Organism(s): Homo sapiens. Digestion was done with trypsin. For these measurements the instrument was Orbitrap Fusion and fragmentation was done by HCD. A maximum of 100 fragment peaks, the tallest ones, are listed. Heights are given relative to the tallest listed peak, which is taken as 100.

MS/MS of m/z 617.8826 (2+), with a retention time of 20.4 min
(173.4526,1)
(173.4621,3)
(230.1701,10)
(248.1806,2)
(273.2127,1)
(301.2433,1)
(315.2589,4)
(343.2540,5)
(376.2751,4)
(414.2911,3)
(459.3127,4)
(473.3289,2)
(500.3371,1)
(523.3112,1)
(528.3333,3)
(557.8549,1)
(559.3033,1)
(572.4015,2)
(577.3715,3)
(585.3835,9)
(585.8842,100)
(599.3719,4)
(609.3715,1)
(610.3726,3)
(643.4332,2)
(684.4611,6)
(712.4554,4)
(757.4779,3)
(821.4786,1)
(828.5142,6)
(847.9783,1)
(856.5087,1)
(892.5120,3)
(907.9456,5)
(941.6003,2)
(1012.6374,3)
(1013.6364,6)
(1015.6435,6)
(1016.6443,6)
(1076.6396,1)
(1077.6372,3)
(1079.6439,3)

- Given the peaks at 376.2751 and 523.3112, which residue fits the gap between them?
  The separation is 147.0361, consistent with methionine (M) with oxidation at residue mass 147.0354.

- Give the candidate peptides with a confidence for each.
  [+229.1629]-IANAIM[+15.9949]K[+229.1629]
Reliability: 99%

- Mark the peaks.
  230.17 whole tag
315.26 a1+
343.25 b1+
376.28 y1+
414.29 b2+
459.31 y2-CH4SO+
500.34 a3+
523.31 y2+
528.33 b3+
585.88 parent-CH4SO++
599.37 b4+
609.37 parent-NH3++
643.43 y4-CH4SO+
684.46 a5+
712.46 b5+
757.48 y5-CH4SO+
821.48 y5+
828.51 y6-CH4SO+
892.51 y6+

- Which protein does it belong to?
  Fumarate hydratase, mitochondrial (FH, P07954), residues 116 to 122.

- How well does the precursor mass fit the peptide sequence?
  Calc. m/z 617.8833, error -1.2 ppm.

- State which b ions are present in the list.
  b1, b2, b3, b4 and b5.

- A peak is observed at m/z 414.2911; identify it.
  m/z 414.2911 represents b2+, namely the first 2 residues (IA), charge 1+.